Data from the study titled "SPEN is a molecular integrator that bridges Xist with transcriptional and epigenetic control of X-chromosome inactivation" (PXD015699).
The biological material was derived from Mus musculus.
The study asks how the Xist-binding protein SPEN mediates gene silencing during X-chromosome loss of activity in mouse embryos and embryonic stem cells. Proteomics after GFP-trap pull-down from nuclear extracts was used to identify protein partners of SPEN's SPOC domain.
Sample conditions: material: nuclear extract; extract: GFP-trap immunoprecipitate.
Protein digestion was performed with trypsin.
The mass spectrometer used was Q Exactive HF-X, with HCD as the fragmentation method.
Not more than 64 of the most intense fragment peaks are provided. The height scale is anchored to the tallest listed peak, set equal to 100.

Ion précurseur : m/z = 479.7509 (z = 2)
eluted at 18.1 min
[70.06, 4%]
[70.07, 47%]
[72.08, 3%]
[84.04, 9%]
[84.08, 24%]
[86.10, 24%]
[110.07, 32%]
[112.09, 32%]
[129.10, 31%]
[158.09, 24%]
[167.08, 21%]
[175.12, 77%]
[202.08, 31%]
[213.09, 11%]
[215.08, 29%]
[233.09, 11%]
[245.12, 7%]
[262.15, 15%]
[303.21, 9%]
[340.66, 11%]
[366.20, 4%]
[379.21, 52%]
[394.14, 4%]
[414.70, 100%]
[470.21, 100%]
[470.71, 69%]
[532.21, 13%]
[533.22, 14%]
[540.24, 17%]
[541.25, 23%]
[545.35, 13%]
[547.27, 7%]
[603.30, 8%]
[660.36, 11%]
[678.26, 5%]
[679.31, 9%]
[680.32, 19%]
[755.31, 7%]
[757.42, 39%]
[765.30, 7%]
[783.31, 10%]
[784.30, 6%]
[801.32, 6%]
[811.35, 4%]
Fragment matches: y1+ (175.12), y2+ (303.21), y4+ (545.35), y5+ (660.36), y6+ (757.42), y6++ (379.21), b2+ (202.08), y1-NH3+ (158.09), imm. P (70.07), imm. E-H2O (84.04), imm. K-NH3 (84.08), imm. L/I (86.10), imm. R-NH3 (112.09)
Proposed peptides:
- SNPDLEKR | 99%
Molecular formula: C39H67N13O15
Error: -0.7 ppm
Intensity explained: 39%
Cleavages seen: 5 of 7
Organism: Mus musculus
Precursor neutral mass: 957.487 Da